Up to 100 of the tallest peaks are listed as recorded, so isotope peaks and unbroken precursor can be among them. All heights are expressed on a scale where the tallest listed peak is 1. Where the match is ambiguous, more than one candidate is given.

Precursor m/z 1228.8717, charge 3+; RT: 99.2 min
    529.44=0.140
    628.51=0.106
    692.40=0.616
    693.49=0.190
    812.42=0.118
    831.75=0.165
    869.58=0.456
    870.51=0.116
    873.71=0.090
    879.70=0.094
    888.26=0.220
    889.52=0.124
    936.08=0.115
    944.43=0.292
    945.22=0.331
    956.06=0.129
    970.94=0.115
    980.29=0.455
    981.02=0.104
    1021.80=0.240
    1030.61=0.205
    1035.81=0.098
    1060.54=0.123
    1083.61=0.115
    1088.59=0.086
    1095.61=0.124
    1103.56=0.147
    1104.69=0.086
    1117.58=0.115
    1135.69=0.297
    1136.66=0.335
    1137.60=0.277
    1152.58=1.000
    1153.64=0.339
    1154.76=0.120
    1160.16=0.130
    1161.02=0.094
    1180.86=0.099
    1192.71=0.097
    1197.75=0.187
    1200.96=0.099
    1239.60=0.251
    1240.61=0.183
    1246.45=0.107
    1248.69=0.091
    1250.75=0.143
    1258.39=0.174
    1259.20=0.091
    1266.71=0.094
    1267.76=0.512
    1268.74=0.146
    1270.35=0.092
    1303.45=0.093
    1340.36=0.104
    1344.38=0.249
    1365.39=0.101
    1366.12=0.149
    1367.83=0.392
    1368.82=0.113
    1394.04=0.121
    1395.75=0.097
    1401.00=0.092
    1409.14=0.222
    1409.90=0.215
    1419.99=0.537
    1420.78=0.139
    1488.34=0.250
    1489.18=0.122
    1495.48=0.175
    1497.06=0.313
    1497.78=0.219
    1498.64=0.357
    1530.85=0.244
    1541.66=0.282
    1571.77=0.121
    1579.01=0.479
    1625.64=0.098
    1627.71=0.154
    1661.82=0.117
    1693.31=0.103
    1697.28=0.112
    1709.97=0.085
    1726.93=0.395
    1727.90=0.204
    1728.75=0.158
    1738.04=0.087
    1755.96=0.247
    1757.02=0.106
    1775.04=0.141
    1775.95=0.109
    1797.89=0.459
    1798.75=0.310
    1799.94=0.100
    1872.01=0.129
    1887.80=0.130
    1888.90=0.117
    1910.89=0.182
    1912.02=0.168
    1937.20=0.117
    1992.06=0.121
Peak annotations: b5 (529.44) | b6 (692.40) | b6+i (693.49) | y7 (812.42) | b14(2+) (831.75) | y8 (869.58) | y8+i (870.51) | b15(2+) (888.26) | y18(2+) (956.06) | b17(2+) (980.29) | b18-18(2+) (1021.80) | b18(2+) (1030.61) | b10 (1103.56) | b10+i (1104.69) | y11 (1152.58) | y11+i (1153.64) | y12 (1239.60) | y12+i (1240.61) | b11-18 (1248.69) | b22-18(2+) (1258.39) | b11 (1266.71) | b24(2+) (1344.38) | y13 or b12 (1367.83) | y25(2+) (1419.99) | y14 or y27(2+) (1497.06) | b13 (1530.85) | y28(2+) (1579.01) | y15 (1625.64) | b14 (1661.82) | y16 (1726.93) | y16+i (1727.90) | b32(2+) (1755.96) | b15 (1775.04) | b15+i (1775.95) | y17 (1797.89) | y17+i (1798.75) | y18 (1910.89) | y18+i (1912.02)
Putative peptide: ADDKVYPGEQYTYMLLATEEQSPGEGDGNC(triox)VTR
Certainty: 80%
Runners-up: none in contention

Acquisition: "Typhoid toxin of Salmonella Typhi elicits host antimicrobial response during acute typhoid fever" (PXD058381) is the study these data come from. Derived from Homo sapiens. Plasma proteomics of human participants challenged with wild-type toxigenic or toxin-negative Salmonella Typhi, compared with uninfected baseline samples. The study asks which host proteins are released in response to typhoid toxin during bacteraemia. Enzymatic digestion was performed using trypsin. Fragment spectra were generated by CID and measured on LTQ Orbitrap Elite. Fragments were measured at unit resolution, so match them within 0.5 m/z.